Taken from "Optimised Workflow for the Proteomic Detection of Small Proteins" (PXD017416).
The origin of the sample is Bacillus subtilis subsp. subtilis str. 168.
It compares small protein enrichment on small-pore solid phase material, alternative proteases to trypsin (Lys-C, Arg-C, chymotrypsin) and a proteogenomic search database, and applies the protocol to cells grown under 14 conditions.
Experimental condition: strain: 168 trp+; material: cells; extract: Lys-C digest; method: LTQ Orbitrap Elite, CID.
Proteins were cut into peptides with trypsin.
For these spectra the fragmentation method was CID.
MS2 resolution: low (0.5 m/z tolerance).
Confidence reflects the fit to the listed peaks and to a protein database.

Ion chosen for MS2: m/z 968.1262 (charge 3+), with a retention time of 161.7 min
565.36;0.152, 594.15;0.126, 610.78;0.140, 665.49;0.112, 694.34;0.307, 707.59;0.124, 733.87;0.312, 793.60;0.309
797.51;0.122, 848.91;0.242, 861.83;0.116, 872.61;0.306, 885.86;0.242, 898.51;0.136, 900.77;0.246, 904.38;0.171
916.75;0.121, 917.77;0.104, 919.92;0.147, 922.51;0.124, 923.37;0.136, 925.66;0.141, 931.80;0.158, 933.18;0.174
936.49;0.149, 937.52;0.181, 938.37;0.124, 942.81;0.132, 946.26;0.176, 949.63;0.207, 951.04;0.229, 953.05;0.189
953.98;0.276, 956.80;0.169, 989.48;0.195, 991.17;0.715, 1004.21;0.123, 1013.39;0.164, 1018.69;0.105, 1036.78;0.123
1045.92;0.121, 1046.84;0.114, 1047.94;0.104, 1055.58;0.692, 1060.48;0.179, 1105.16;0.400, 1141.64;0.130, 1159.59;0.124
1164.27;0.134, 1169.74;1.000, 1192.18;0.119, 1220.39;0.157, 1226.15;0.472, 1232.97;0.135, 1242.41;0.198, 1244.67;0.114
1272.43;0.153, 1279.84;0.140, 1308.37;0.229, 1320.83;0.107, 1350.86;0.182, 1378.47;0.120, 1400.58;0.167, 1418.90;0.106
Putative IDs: {"[+43.0058]-GFGFIEVEGQDDVFVHFSAIQGEGFK": "tentative"}
Neutral mass: 2901.357 Da
Annotation: b5 565.36; y6 665.49; b6 694.34; y13^2 733.87; b7 793.60; y16^2 898.51; b8-18 904.38; b8 922.51; y9 936.49; y18^2 991.17; y19^2 1055.58; y20^2 1105.16; y21^2 1169.74; y22^2 1226.15